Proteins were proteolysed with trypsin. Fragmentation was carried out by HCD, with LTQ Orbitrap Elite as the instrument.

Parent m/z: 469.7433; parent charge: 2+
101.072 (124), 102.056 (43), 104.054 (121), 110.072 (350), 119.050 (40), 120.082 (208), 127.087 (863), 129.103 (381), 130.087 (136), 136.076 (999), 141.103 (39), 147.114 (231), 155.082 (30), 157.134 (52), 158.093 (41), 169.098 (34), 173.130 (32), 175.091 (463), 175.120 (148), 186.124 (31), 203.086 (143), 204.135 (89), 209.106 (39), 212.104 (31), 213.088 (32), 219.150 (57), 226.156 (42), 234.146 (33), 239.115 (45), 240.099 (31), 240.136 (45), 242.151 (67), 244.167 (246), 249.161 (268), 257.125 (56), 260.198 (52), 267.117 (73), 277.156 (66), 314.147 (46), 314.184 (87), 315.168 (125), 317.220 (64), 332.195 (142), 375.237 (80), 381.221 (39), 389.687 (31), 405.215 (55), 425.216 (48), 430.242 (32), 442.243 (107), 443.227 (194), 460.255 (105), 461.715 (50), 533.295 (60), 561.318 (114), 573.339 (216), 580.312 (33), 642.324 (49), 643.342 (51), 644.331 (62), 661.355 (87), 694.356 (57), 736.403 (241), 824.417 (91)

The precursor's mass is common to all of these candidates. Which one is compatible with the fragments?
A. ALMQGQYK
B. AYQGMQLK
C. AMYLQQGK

Candidate C, AMYLQQGK. The b and y ions that match come to 1 for A, 2 for B and 7 for C.

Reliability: 99%
Identified fragments:
mz,ion
101.072,imm Q
104.054,imm M
129.103,y1-H2O
130.087,y1-NH3
136.076,imm Y
147.114,y1
175.091,a2
186.124,y2-H2O
203.086,b2
204.135,y2
314.147,int(QQG)
314.184,y3-H2O
315.168,y3-NH3
332.195,y3
405.215,int(YLQ)
442.243,y4-H2O
443.227,y4-NH3
460.255,y4
573.339,y5
736.403,y6